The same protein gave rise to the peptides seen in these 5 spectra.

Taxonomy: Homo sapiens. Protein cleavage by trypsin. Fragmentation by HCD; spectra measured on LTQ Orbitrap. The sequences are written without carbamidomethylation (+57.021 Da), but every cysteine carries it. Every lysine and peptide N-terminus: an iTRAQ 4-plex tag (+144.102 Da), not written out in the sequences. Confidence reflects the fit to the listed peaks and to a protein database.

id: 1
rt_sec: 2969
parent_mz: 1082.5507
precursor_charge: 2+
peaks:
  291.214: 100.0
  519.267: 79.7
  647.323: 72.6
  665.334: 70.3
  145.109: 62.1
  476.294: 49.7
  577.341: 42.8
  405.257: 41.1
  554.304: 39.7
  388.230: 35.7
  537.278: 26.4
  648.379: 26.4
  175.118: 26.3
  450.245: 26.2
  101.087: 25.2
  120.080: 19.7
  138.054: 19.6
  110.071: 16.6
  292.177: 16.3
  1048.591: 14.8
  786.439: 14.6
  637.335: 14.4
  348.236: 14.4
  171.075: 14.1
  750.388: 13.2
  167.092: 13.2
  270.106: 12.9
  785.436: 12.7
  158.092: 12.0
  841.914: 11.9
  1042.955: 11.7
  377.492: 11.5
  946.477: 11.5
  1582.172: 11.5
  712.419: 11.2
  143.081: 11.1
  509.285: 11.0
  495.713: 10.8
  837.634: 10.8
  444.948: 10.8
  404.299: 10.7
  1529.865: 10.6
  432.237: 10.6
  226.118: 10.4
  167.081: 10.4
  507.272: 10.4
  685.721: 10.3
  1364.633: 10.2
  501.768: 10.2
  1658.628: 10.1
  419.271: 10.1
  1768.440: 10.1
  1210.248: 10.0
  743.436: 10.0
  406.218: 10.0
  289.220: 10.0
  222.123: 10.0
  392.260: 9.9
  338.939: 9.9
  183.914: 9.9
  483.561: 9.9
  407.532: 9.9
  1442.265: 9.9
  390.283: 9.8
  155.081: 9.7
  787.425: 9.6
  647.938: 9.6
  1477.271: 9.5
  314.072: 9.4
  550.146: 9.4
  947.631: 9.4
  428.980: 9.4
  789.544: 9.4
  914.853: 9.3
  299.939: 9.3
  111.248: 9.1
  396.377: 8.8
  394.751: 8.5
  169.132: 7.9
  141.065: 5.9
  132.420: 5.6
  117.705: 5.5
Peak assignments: 291.214 [y1 +K]; 405.257 [y2 +N]; 476.294 [y3 +A]; 577.341 [y4 +T]; 648.379 [y5 +A]; 785.436 [y6 +H]; 750.388 [y13(2+)]; 292.177 [b1 +F]; 450.245 [b3 +TG]; 537.278 [b4 +S]; 665.334 [b5 +Q]; 388.230 [y2-17]; 432.237 [b3-18]; 519.267 [b4-18]; 647.323 [b5-18]; 509.285 [a4]; 226.118 [QP internal]; 110.071 [Imm-H]; 120.080 [Imm-F]; 145.109 [cleaved tag]
Matches:
  FTGSQPFGQGVEHATANK: very strong, 99%

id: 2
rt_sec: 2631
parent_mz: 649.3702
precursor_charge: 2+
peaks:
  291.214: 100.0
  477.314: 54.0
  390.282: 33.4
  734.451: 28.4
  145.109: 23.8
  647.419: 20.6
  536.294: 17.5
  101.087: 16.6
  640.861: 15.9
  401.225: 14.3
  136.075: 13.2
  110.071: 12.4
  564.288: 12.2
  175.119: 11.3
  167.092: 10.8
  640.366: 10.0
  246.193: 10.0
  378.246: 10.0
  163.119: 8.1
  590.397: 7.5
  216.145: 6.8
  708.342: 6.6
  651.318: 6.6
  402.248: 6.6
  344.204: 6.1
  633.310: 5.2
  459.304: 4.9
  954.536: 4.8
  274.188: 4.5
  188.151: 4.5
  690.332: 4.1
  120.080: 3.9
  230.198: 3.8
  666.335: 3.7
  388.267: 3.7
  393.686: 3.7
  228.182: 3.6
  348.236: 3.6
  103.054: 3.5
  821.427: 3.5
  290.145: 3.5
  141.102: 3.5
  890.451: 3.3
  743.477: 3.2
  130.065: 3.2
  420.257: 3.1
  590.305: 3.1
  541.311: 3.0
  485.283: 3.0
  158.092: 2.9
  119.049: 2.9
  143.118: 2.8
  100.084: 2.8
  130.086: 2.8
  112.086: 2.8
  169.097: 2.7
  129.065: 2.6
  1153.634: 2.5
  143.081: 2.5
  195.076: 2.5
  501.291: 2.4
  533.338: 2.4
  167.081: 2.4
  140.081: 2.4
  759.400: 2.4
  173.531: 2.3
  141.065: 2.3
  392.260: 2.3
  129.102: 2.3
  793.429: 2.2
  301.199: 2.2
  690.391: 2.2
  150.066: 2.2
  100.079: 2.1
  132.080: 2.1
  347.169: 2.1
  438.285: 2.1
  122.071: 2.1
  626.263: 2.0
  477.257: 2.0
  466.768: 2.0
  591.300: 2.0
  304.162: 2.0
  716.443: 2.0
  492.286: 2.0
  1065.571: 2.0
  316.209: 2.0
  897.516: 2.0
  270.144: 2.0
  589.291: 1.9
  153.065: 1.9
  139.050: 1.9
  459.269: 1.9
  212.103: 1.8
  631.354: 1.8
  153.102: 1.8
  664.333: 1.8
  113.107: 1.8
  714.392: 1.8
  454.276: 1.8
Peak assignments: 291.214 [y1 +K]; 390.282 [y2 +V]; 477.314 [y3 +S]; 590.397 [y4 +L]; 647.419 [y5 +G]; 734.451 [y6 +S]; 897.516 [y7 +Y]; 954.536 [y8 +G]; 216.145 [b1 +A]; 344.204 [b2 +Q]; 401.225 [b3 +G]; 564.288 [b4 +Y]; 651.318 [b5 +S]; 708.342 [b6 +G]; 821.427 [b7 +L]; 274.188 [y1-17]; 459.304 [y3-18]; 716.443 [y6-18]; 1065.571 [y9-17]; 633.310 [b5-18]; 690.332 [b6-18]; 890.451 [b8-18]; 188.151 [a1]; 316.209 [a2]; 536.294 [a4]; 793.429 [a7]; 640.366 [precursor-18(2+)]; 640.861 [precursor-17(2+)]; 136.075 [Imm-Y]; 145.109 [cleaved tag]
Matches:
  AQGYSGLSVK: very strong, 99%

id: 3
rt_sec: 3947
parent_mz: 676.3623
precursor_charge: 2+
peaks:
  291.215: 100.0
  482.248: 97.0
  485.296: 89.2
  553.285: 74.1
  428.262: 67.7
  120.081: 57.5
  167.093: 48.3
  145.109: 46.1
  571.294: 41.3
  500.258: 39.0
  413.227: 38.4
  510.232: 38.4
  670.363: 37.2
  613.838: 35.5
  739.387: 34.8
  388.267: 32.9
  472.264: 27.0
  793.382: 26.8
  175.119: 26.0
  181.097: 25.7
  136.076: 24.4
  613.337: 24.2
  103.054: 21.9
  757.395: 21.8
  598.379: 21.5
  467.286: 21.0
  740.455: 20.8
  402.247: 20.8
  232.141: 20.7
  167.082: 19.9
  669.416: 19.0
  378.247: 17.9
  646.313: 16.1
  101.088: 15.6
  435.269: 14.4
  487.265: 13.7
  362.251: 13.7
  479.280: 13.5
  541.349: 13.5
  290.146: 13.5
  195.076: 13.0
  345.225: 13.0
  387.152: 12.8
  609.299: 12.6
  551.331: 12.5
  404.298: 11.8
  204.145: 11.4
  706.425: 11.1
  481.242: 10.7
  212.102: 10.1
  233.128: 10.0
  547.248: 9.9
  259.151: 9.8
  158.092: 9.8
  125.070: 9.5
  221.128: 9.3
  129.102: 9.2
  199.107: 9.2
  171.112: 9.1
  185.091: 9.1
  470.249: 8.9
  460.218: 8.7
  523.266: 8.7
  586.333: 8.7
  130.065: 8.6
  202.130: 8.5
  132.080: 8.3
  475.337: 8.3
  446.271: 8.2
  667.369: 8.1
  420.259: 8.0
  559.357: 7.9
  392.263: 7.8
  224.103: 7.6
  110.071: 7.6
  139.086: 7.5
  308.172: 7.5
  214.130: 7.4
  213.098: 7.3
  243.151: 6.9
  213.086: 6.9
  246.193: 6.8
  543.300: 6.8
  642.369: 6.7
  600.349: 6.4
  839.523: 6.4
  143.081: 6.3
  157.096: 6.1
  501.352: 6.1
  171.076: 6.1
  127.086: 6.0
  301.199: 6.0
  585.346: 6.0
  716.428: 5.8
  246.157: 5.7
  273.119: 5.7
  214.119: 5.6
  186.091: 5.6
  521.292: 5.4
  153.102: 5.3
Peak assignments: 175.119 [y1 +R]; 290.146 [y2 +D]; 547.248 [y4 +QE]; 646.313 [y5 +V]; 793.382 [y6 +F]; 232.141 [b1 +S]; 345.225 [b2 +I]; 446.271 [b3 +T]; 559.357 [b4 +L]; 706.425 [b5 +F]; 158.092 [y1-17]; 273.119 [y2-17]; 428.262 [b3-18]; 541.349 [b4-18]; 204.145 [a1]; 667.369 [precursor-18(2+)]; 120.081 [Imm-F]; 145.109 [cleaved tag]
Matches:
  SITLFVQEDR: strong, 90%

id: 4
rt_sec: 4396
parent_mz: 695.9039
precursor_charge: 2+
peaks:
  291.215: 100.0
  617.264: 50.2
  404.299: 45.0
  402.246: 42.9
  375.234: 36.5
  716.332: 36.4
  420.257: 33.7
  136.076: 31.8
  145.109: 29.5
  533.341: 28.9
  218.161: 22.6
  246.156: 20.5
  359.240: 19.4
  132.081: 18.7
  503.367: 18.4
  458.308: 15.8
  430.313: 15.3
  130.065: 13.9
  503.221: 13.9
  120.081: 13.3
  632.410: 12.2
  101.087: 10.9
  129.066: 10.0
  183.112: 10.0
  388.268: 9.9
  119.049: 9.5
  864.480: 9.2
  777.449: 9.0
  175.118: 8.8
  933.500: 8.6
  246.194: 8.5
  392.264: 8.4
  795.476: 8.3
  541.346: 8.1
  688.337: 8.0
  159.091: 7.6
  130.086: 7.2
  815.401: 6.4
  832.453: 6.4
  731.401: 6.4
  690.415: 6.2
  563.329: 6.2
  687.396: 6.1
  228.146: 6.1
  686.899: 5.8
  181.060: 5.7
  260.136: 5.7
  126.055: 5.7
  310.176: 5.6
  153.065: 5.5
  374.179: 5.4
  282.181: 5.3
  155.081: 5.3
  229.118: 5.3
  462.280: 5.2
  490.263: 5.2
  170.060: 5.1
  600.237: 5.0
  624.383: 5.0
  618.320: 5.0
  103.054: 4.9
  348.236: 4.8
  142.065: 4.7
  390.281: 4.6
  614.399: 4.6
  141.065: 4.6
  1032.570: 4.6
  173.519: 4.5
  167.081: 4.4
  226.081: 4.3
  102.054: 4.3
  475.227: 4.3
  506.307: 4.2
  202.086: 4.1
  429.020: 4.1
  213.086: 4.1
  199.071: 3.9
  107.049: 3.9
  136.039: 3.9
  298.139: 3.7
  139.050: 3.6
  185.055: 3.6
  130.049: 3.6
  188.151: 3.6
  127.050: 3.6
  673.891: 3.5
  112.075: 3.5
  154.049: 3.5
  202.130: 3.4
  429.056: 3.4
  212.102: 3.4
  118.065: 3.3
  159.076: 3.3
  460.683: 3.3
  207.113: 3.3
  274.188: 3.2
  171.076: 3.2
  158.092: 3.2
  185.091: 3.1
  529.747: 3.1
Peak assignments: 175.118 [y1 +R]; 375.234 [y3 +SI]; 490.263 [y4 +D]; 618.320 [y5 +Q]; 731.401 [y6 +L]; 832.453 [y7 +T]; 933.500 [y8 +T]; 1032.570 [y9 +V]; 246.156 [b1 +T]; 359.240 [b2 +I]; 458.308 [b3 +V]; 158.092 [y1-17]; 541.346 [b4-18]; 218.161 [a1]; 430.313 [a3]; 686.899 [precursor-18(2+)]; 687.396 [precursor-17(2+)]; 145.109 [cleaved tag]
Matches:
  TIVTTLQDSIR: very strong, 99%

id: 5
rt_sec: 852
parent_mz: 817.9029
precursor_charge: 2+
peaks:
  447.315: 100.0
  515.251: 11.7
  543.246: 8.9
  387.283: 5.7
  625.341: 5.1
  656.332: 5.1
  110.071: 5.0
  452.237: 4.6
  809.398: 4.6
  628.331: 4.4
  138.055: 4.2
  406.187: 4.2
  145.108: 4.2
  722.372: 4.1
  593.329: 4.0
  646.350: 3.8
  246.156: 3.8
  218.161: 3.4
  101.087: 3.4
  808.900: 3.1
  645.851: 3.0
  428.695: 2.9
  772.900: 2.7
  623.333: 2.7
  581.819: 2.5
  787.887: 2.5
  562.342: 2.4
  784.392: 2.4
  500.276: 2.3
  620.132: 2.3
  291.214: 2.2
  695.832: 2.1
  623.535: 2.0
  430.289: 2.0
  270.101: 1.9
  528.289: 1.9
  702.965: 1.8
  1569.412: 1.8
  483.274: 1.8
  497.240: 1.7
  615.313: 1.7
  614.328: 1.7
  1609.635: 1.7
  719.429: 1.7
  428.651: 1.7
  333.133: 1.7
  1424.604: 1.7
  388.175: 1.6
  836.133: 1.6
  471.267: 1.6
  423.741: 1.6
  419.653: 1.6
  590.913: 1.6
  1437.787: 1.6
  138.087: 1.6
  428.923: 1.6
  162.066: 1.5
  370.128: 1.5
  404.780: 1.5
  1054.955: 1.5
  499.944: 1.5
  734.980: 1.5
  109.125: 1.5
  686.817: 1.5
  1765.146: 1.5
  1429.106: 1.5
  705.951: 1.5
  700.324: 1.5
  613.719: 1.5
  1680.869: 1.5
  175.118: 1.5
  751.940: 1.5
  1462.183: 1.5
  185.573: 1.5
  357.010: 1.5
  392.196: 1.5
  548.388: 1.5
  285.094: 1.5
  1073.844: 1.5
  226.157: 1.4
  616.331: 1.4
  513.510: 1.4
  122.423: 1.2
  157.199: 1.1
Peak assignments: 175.118 [y1 +R]; 447.315 [y2 +K]; 562.342 [y3 +D]; 722.372 [y4 +C]; 615.313 [y8(2+)]; 246.156 [b1 +T]; 406.187 [b2 +C]; 543.246 [b3 +H]; 656.332 [b4 +I]; 784.392 [b5 +Q]; 430.289 [y2-17]; 686.817 [y9-17(2+)]; 388.175 [b2-18]; 218.161 [a1]; 515.251 [a3]; 628.331 [a4]; 808.900 [precursor-18(2+)]; 110.071 [Imm-H]; 145.108 [cleaved tag]; 809.398 [precursor-18(2+) iso1]
Matches:
  TCHIQECDKR: very strong, 99%

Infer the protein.
Thrombospondin-1 (THBS1, P07996).

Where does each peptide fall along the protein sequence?
SITLFVQEDR (155-164), TIVTTLQDSIR (289-299), TCHIQECDKR (422-431), FTGSQPFGQGVEHATANK (624-641), AQGYSGLSVK (1055-1064).

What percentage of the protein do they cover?
A total of 59 of 1170 residues (5%).